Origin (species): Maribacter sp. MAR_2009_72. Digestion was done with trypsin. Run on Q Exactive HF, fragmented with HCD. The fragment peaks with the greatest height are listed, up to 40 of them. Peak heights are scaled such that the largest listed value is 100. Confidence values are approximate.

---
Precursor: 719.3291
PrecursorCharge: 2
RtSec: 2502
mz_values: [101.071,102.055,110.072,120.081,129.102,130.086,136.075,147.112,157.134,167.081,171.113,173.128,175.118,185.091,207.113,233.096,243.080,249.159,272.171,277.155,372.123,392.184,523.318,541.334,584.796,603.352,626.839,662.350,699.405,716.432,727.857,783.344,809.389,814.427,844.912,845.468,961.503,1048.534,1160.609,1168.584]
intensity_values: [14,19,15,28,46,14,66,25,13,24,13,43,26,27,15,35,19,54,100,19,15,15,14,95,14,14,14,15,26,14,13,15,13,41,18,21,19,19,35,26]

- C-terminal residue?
  Lysine (K).

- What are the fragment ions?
  a1 (102.055) | F immonium (120.081) | y1-H2O (129.102) | y1-NH3 (130.086) | y1 (147.112) | a2 (233.096) | b2-H2O (243.080) | b3-H2O (372.123) | y5-H2O (523.318) | y5 (541.334) | y7 (699.405) | y8 (814.427) | y9 (961.503) | y10 (1048.534)

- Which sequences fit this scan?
  EMESFDGTPPTVK
Confidence: confident
Next best: none close
Probably mixed in: IYDSLEIVNKDK, 2+, precursor 718.88. Ions: b2 (277.155) | b3 (392.184) | y6 (716.432) | y7 (845.468) | y10 (1160.609)